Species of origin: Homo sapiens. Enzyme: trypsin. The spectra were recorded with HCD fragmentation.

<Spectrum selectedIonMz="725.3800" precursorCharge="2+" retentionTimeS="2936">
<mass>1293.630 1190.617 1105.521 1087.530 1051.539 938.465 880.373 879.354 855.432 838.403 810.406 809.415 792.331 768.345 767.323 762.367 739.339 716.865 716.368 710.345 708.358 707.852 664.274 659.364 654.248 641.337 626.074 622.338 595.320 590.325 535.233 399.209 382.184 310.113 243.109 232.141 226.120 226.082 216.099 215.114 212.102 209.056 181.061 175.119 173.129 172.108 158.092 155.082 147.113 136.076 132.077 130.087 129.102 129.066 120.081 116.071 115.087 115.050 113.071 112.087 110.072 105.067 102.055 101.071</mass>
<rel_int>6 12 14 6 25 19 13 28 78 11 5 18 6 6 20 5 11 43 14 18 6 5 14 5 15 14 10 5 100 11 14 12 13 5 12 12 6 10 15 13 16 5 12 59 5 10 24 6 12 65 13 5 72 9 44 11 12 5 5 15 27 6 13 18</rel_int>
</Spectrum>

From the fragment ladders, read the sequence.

The uncharged mass of the precursor at m/z 725.3800 (2+) is 1448.745 Da.

The y ions, taken from the C-terminus, build up from water plus a proton (19.018):
y1 175.119: +156.101 = R
y2 232.141: +57.022 = G
y? 595.320: +363.179 = residues not identified by this step
y? 710.345: +115.025 = D
y? 809.415: +99.070 = V
y? 938.465: +129.050 = E
y? 1051.539: +113.074 = L/I
From the end of the y ladder to the whole peptide (MH+): 398.21 = residues not identified by this step

b ions in order from the N-terminus, measured from a proton (1.007):
b2 243.109: +242.102 = tentatively N + Q, order unknown
b3 399.209: +156.100 = R
b5 641.337: +242.128 = tentatively E + L/I, or K + N, order unknown
b7 855.432: +214.095 = tentatively D + V, order unknown
b9 1105.521: +250.089 = tentatively S + Y, order unknown
Taking water and the last b ion from MH+ leaves 326.22 = residues not identified by this step

The complement of y 232.141 lies 113.10 from b 1105.521: L/I

These singly charged ions give only part of the sequence: [gap 242.102]RLEVD[gap 250.089]LGR. Read L as L or I.

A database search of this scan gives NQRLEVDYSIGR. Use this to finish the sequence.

NQ accounts for the 242.102 gap (calc. 242.102).
YS accounts for the 250.089 gap (calc. 250.095).
Total: 1448.737 Da calculated, 1448.745 Da from the precursor.

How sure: firm, 99%
Fragment assignments: immonium Q 101.071, immonium E 102.055, immonium R-NH3 112.087, immonium Y 136.076, y1-NH3 158.092, y1 175.119, a2 215.114, b2-NH3 226.082, y2 232.141, b2 243.109, b3-NH3 382.184, b3 399.209, y5 595.320, b5 641.337, y6 710.345, p-H2O 2+ 716.368, p-NH3 2+ 716.865, y7 809.415, b7-NH3 838.403, b7 855.432, y8 938.465, y9 1051.539, b9 1105.521, y10-NH3 1190.617